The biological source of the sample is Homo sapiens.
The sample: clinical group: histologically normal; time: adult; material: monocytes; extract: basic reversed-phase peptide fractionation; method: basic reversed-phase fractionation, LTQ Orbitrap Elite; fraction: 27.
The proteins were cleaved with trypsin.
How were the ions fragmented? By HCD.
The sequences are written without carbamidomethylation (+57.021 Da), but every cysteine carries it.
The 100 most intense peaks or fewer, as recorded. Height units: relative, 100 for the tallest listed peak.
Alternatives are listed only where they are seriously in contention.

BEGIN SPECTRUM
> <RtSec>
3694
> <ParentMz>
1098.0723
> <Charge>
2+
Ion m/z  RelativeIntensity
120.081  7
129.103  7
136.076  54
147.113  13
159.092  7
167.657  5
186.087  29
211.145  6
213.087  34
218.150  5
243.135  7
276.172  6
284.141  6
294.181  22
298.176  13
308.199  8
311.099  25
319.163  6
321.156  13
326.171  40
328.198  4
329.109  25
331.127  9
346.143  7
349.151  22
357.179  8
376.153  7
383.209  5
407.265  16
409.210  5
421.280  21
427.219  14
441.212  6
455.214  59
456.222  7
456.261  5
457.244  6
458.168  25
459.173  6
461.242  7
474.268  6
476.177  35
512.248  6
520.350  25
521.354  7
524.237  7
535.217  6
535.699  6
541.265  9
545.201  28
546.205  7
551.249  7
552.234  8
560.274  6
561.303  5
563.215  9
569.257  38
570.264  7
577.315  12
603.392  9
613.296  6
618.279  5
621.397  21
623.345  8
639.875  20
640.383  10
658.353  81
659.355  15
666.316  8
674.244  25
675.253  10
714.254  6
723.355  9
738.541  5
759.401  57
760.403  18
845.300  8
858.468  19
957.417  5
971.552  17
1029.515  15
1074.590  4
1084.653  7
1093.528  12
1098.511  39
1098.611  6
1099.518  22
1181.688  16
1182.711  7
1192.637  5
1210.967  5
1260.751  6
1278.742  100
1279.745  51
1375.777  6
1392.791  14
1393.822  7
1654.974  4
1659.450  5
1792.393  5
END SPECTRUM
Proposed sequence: (+43.01)-AAYPDLENPPLLVTPSQQAK
Confidence: 99%
Modified residues: carbamylation on the N-terminus | Theoretical neutral mass: 2194.1270 Da | Intensity explained: 55% | From protein: Arginine--tRNA ligase, cytoplasmic (RARS1, P54136) | Location: 90-109 | Neutral mass: 2194.130 Da
Peaks accounted for:
m/z 129.10: y1-H2O
m/z 136.08: imm. Y
m/z 147.11: y1
m/z 186.09: b2
m/z 218.15: y2
m/z 298.18: int VTP
m/z 308.20: int PPL
m/z 321.16: a3
m/z 326.17: int PDL
m/z 328.20: y3-H2O
m/z 349.15: b3
m/z 357.18: int LEN
m/z 376.15: int YPD
m/z 421.28: int PPLL
m/z 441.21: int PSQQ
m/z 455.21: int PDLE
m/z 457.24: y4-NH3
m/z 474.27: y4
m/z 512.25: int PSQQA
m/z 520.35: int PPLLV
m/z 521.35: int PPLLV 13C
m/z 561.30: y5
m/z 569.26: int PDLEN
m/z 570.26: int PDLEN 13C
m/z 621.40: int PPLLVT
m/z 639.88: y12^2
m/z 658.35: y6
m/z 659.36: y6 13C
m/z 759.40: y7
m/z 760.40: y7 13C
m/z 858.47: y8
m/z 971.55: y9
m/z 1181.69: y11
m/z 1278.74: y12
m/z 1279.75: y12 13C
m/z 1392.79: y13